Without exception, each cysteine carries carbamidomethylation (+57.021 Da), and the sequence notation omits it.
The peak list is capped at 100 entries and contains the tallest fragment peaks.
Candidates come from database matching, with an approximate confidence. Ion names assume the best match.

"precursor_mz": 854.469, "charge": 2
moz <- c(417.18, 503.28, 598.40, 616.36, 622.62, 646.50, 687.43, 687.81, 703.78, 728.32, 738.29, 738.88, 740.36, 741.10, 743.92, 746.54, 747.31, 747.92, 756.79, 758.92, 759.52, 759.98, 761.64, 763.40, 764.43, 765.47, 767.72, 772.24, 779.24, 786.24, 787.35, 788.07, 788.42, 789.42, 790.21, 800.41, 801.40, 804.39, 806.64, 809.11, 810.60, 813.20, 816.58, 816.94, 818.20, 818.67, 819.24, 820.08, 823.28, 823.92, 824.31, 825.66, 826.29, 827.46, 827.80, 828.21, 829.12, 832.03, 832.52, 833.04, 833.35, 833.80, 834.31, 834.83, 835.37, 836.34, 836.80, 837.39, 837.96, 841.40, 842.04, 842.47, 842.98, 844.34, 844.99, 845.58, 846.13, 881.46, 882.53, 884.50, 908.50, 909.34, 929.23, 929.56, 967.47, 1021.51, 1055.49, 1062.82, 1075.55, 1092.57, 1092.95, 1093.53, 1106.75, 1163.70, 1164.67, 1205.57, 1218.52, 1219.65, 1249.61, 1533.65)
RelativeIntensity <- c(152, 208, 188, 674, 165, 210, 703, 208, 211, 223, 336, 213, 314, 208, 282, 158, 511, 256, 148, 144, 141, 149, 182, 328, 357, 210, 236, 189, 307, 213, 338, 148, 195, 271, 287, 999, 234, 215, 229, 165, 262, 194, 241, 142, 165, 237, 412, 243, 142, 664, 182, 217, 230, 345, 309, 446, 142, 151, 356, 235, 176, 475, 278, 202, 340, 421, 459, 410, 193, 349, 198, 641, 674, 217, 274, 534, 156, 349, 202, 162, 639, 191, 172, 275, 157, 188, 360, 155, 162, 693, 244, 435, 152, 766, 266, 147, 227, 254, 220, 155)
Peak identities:
800.41 y7
1163.70 y10
687.43 y6
1092.57 y9
616.36 y5 or b6
908.50 b8
845.58 prec-H2O 2+
747.31 y13 2+
929.56 y8
1164.67 y10 isotope
801.40 y7 isotope
646.50 y11 2+
503.28 y4
909.34 b8 isotope
1021.51 b9
598.40 y5-H2O or b6-H2O
1075.55 b10-NH3 or y9-NH3
417.18 b4
1205.57 b11
First choice: TLSDKAYEIALSQIR
Confidence: 0.99
Mods: none
Share of listed intensity explained: 27%
Bond coverage: 8 of 14
Order not shown by the fragments: T1-L2, S3-D4, A10-L11, S12-R15

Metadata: Organism(s): Arabidopsis thaliana. Sample details: strain: Col-0; material: seedlings; time: 12 days growth; extract: Strep-Tactin affinity purification of TST-AGO1 complexes. Proteins were cut into peptides with trypsin. Instrument: Orbitrap Fusion (fragmentation by CID). Fragments were measured at unit resolution, so match them within 0.5 m/z.